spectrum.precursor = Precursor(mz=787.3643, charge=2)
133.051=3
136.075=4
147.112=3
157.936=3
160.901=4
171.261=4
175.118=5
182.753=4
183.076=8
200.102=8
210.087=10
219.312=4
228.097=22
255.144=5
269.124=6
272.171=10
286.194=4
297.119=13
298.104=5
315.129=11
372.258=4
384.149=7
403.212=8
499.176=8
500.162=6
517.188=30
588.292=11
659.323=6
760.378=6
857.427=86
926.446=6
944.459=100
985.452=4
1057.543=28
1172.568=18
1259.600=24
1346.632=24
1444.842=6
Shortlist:
  [+26.0157]-NSSSDISPTAGQMPR (85%)
Calculated mass: 1572.7202 Da
Error: -3.9 ppm
Matched intensity: 88%
Backbone bonds with an ion: 12 of 14
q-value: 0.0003
Organism: Flavobacterium johnsoniae
Measured neutral mass: 1572.714 Da
Ion assignments:
175.118 → y1
200.102 → a2
210.087 → b2-H2O
228.097 → b2
255.144 → y2-NH3
272.171 → y2
297.119 → b3-H2O
298.104 → b3-NH3
315.129 → b3
384.149 → b4-H2O
403.212 → y3
499.176 → b5-H2O
500.162 → b5-NH3
517.188 → b5
588.292 → y5
659.323 → y6
760.378 → y7
857.427 → y8
926.446 → y9-H2O
944.459 → y9
1057.543 → y10
1172.568 → y11
1259.600 → y12
1346.632 → y13

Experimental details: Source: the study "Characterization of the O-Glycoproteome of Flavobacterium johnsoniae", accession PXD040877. Material from Flavobacterium johnsoniae UW101 was analysed. Sample details: strain: UW101; extract: SDS-PAGE gel bands, trypsin digest. The digestion used trypsin. The peptides were measured on Orbitrap Fusion Lumos.